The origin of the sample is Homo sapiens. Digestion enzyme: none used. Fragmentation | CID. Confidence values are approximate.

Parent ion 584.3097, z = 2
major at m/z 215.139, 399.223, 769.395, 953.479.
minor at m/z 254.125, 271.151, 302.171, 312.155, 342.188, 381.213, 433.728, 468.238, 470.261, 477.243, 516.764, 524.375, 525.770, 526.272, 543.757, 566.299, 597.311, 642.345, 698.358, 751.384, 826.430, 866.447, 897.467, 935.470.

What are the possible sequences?
1) NRAPSATAPSPV: 0.99

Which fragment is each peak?
215.14  y2
254.13  b2-NH3
271.15  b2
302.17  y3
342.19  b3
381.21  y4-H2O
399.22  y4
433.73  b9²⁺
468.24  b10-H2O²⁺
470.26  y5
477.24  b10²⁺
516.76  b11-H2O²⁺
525.77  b11²⁺
526.27  b5
597.31  b6
642.35  y7
698.36  b7
751.38  b8-H2O
769.40  b8
826.43  y9
866.45  b9
897.47  y10
935.47  b10-H2O
953.48  b10

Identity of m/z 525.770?
For m/z 525.770, the assignment is b11²⁺: the first 11 residues (NRAPSATAPSP), charge 2+.

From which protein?
Programmed cell death 6-interacting protein (PDCD6IP, Q8WUM4), residues 766 to 777.

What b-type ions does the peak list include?
b2, b3, b5, b6, b7, b8, b9, b10 and b11.

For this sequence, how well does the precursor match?
The calculated value is m/z 584.3095, and the resulting error is +0.4 ppm.